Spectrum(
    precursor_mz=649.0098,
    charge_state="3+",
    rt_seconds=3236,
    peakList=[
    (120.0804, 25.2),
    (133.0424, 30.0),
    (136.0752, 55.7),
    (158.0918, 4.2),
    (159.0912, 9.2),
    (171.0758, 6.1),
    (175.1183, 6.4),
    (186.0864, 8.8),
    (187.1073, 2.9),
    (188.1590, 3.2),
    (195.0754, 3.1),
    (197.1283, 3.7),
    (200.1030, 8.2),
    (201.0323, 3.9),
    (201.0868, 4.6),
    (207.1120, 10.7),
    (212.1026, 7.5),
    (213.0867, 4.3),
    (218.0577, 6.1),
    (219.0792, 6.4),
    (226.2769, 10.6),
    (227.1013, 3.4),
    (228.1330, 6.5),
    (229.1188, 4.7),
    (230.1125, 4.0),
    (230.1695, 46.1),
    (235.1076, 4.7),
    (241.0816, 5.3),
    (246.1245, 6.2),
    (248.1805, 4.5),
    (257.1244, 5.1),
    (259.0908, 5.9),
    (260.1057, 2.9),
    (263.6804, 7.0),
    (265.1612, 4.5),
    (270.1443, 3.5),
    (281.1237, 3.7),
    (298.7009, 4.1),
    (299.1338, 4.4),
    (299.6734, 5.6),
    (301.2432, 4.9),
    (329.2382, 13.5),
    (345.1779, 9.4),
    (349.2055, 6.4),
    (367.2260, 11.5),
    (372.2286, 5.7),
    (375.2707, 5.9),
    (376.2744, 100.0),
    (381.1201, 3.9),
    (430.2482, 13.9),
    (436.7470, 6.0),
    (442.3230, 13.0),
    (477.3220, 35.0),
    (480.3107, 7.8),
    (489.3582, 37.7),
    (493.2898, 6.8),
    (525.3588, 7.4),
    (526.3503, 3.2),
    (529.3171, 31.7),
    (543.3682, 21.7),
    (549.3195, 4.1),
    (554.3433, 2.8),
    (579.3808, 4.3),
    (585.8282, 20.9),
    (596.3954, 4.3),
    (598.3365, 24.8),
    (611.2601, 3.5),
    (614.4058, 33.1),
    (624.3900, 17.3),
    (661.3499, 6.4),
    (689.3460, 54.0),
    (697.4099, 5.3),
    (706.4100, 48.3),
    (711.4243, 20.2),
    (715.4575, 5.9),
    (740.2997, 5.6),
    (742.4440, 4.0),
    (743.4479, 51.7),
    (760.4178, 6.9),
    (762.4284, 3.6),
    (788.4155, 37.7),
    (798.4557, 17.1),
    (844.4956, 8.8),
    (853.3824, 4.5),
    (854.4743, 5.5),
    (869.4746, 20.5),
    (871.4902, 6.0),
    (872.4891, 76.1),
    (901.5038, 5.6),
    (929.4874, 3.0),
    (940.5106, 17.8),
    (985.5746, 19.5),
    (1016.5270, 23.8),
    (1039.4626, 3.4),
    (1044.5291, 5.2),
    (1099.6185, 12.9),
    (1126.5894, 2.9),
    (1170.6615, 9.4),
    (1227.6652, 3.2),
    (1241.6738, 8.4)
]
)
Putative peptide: [+229.1629]-EAVC[+57.0215]VIDMSSFTK[+229.1629] (almost certain, 99%)
Chemical formula: C79[13C]8H143N17[15N]2O26S2 | Mass error: -1.4 ppm | Explained intensity: 36% | Backbone bonds with an ion: 11 of 12 | Taxon: Homo sapiens
Peak labels:
y1	376.2744
y2	477.3220
y3	624.3900
y4	711.4243
y5	798.4557
y6	929.4874
y7	1044.5291
b2	430.2482
b3	529.3171
b4	689.3460
b5	788.4155
b6	901.5038
b7	1016.5270
a4	661.3499
a5	760.4178
F immonium	120.0804
C(cam) immonium	133.0424
whole tag	230.1695

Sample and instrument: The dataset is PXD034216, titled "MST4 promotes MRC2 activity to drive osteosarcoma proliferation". The sample under study is from Homo sapiens. Sample details: strain: SaOS-2; material: osteosarcoma cells; tmt mix: MST4 overexpression and empty vector control, three replicates each. The protein sample was treated with trypsin for digestion. For these measurements the instrument was Orbitrap Fusion and fragmentation was done by HCD.